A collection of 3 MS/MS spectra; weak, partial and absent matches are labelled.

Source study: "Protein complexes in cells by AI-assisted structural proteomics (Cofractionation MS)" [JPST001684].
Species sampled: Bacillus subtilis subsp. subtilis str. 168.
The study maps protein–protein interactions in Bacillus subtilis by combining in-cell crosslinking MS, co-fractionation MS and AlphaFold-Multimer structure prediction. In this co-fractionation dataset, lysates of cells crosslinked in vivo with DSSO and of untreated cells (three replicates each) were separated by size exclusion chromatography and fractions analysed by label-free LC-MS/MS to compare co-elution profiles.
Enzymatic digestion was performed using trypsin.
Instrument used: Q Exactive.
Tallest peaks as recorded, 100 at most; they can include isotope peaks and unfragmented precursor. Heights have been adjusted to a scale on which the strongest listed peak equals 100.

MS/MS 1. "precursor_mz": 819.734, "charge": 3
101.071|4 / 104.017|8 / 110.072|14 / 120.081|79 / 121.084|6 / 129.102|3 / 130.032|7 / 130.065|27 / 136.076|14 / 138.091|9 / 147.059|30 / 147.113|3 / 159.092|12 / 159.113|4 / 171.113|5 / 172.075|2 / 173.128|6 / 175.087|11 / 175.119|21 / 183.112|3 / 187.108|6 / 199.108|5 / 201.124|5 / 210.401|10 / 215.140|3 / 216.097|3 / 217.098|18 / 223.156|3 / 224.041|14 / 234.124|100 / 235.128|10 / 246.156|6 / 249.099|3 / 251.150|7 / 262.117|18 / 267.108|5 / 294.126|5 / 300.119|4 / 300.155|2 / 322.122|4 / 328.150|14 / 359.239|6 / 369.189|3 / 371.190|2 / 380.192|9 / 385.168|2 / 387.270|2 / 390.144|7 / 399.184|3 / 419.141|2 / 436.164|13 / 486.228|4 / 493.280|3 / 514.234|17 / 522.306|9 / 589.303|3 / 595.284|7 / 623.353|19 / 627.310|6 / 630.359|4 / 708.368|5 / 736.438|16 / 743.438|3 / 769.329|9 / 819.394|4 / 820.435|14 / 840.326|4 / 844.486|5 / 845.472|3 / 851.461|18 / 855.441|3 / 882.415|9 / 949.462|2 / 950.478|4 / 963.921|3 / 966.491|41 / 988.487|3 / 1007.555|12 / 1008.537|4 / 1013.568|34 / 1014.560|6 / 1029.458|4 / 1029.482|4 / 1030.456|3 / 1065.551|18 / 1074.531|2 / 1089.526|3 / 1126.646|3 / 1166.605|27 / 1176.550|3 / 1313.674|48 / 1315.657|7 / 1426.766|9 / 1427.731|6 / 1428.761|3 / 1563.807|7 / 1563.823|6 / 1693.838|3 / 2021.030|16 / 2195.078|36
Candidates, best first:
  TINDAVADRPDDLTITM[+15.9949]HIC[+71.0371]R - 0.60
Marked peaks: 175.119 y1; 175.087 y2++; 300.155 y4++; 215.140 b2; 1693.838 b16-H2O; 110.072 imm(H)

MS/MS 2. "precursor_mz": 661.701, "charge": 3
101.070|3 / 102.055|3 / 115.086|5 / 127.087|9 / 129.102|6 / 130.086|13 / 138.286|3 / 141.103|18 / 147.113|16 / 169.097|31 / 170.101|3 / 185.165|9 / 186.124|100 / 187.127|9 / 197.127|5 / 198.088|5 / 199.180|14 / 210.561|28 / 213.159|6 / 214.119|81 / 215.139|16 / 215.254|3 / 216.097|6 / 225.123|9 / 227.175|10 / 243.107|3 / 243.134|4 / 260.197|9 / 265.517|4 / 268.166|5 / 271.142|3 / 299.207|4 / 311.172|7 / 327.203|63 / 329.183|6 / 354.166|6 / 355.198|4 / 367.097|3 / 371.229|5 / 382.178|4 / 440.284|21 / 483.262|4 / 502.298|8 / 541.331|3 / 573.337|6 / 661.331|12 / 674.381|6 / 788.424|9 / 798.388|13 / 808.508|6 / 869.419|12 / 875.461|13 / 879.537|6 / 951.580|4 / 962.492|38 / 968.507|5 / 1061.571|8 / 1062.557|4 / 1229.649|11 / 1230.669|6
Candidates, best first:
  NVIIVGGTPAVSSNTANQIK - 0.99
Bonds covered: 13 of 19
Taxon: Bacillus subtilis
Marked peaks: 147.113 y1; 260.197 y2; 502.298 y4; 573.337 y5; 674.381 y6; 788.424 y7; 875.461 y8; 962.492 y9; 1061.571 y10; 1229.649 y12; 214.119 b2; 327.203 b3; 440.284 b4; 129.102 y1-H2O; 130.086 y1-NH3; 371.229 y3-NH3; 329.183 y6-NH3++; 186.124 a2; 299.207 a3; 141.103 internal PA-CO; 169.097 internal PA; 185.165 internal VI-CO; 198.088 internal NT-H2O; 199.180 internal II-CO; 213.159 internal VI; 216.097 internal NT; 227.175 internal II; 243.107 internal NQ; 268.166 internal PAV; 355.198 internal PAVS; 101.070 imm(Q); 170.101 internal PA M+1; 187.127 a2 M+1

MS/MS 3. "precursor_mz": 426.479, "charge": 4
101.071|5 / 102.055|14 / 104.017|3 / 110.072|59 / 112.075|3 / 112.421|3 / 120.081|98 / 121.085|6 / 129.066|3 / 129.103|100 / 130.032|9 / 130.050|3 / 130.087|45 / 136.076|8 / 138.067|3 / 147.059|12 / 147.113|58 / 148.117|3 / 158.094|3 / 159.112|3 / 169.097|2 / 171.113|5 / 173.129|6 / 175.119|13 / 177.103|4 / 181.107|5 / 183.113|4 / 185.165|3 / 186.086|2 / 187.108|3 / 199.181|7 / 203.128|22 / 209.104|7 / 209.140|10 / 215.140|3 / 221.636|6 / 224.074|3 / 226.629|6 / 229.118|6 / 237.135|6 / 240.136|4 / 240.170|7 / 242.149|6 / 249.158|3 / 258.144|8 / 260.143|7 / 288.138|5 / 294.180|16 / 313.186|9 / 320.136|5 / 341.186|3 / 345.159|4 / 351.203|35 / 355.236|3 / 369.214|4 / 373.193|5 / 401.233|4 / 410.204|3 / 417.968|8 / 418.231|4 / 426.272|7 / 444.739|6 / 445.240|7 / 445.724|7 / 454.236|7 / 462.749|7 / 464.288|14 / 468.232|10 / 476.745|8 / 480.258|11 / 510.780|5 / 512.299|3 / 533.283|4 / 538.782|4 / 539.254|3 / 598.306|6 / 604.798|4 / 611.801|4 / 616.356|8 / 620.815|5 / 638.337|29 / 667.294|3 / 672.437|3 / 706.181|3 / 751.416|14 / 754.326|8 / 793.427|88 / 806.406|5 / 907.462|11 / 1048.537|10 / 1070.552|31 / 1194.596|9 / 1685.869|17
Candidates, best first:
  KKETEQAHLC[+71.0371]LGFK - 0.90
Taxon: Bacillus subtilis
Marked peaks: 147.113 y1; 294.180 y2; 351.203 y3; 464.288 y4; 638.337 y5; 751.416 y6; 444.739 y7++; 480.258 y8++; 129.103 b2++; 476.745 b8++; 533.283 b9++; 130.087 y1-NH3; 1070.552 y9-NH3; 240.170 b2-NH3; 369.214 b3-NH3; 468.232 b8-NH3++; 1048.537 b9-NH3; 611.801 b10-NH3++; 171.113 internal LG; 181.107 internal AH-CO; 209.104 internal AH; 258.144 internal KE; 260.143 internal LC[+71.0371]-CO; 288.138 internal LC[+71.0371]; 345.159 internal C[+71.0371]LG; 101.071 imm(Q); 102.055 imm(E); 110.072 imm(H); 120.081 imm(F); 121.085 imm(F) M+1; 148.117 y1 M+1